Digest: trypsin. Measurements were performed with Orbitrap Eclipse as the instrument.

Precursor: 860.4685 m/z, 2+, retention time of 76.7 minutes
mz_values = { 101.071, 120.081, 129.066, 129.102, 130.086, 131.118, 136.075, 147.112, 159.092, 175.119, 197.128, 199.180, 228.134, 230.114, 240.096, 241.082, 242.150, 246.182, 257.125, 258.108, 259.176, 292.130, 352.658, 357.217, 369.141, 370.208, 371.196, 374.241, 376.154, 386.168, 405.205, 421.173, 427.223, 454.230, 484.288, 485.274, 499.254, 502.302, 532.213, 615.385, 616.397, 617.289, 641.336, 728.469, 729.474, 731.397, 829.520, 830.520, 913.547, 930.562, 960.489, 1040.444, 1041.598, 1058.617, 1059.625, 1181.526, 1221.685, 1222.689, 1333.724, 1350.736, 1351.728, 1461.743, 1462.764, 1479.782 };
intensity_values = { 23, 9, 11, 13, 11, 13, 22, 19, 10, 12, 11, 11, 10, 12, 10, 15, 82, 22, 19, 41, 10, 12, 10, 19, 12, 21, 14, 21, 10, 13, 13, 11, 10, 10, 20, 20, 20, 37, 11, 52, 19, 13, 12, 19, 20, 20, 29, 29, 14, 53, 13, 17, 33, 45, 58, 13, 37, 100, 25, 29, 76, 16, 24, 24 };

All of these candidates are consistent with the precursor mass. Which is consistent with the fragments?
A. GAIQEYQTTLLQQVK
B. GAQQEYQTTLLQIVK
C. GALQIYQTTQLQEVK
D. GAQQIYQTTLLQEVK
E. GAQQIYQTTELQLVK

GAIQEYQTTLLQQVK (A).

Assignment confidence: near certain, 99%
Peak identities: 147.11 = y1, 246.18 = y2, 374.24 = y3, 502.30 = y4, 615.39 = y5, 728.47 = y6, 829.52 = y7, 930.56 = y8, 1058.62 = y9, 1221.69 = y10, 1350.74 = y11, 129.07 = b2, 242.15 = b3, 370.21 = b4, 499.25 = b5, 129.10 = y1-H2O, 130.09 = y1-NH3, 357.22 = y3-NH3, 484.29 = y4-H2O, 485.27 = y4-NH3, 913.55 = y8-NH3, 1041.60 = y9-NH3, 1461.74 = y12-NH3, 101.07 = a2, 228.13 = int QV, 230.11 = int QT, 257.13 = int QQ, 258.11 = int QE, 292.13 = int YQ, 371.20 = int IQE, 421.17 = int QEY, 136.08 = immonium Y, 830.52 = y7 13C, 1059.63 = y9 13C